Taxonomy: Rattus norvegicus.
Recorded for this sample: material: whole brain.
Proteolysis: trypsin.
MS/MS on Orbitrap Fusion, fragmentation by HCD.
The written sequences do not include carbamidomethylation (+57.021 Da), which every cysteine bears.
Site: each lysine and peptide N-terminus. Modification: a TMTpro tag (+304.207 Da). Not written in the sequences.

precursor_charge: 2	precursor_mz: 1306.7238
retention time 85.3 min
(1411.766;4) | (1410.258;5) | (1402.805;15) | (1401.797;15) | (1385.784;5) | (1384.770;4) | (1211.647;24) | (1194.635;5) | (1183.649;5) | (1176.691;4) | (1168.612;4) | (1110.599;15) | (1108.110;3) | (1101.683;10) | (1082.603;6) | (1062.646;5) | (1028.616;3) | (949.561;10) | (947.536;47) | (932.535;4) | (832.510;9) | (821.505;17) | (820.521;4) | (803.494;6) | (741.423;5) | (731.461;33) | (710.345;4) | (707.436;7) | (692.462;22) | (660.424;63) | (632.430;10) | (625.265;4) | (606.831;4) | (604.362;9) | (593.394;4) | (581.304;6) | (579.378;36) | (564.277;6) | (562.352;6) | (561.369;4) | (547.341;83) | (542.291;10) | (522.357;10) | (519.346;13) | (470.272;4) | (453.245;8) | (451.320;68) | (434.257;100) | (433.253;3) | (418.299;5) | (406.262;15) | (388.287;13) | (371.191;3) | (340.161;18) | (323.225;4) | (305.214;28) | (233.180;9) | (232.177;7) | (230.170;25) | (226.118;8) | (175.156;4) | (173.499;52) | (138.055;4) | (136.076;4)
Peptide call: EIIATDYTPQNLQELQK
Estimated probability: 0.99
Mods: only the fixed ones; Formula: C104[13C]14H192N24[15N]4O37; Calculated monoisotopic mass: 2611.4354 Da; Precursor mass error: -0.9 ppm; Matched intensity: 76%; Bonds covered: 15 of 16; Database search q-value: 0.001; Neutral mass: 2611.433 Da
Peak labels:
y1+ 451.320
y2+ 579.378
y3+ 692.462
y4+ 821.505
y5+ 949.561
y6+ 1062.646
y7+ 1176.691
y9+ 1401.797
b1+ 434.257
b2+ 547.341
b3+ 660.424
b4+ 731.461
b5+ 832.510
b6+ 947.536
b7+ 1110.599
b8+ 1211.647
y2-H2O+ 561.369
y2-NH3+ 562.352
y4-H2O+ 803.494
y5-NH3+ 932.535
y9-NH3+ 1384.770
a1+ 406.262
a2+ 519.346
a3+ 632.430
a7+ 1082.603
a8+ 1183.649
int(PQ) 226.118
int(PQN) 340.161
int(LQE) 371.191
int(PQNL) 453.245
int(PQNLQ) 581.304
int(PQNLQE) 710.345
Y immonium 136.076
cleaved tag 305.214
y9-NH3+ isotope 1385.784
y9+ isotope 1402.805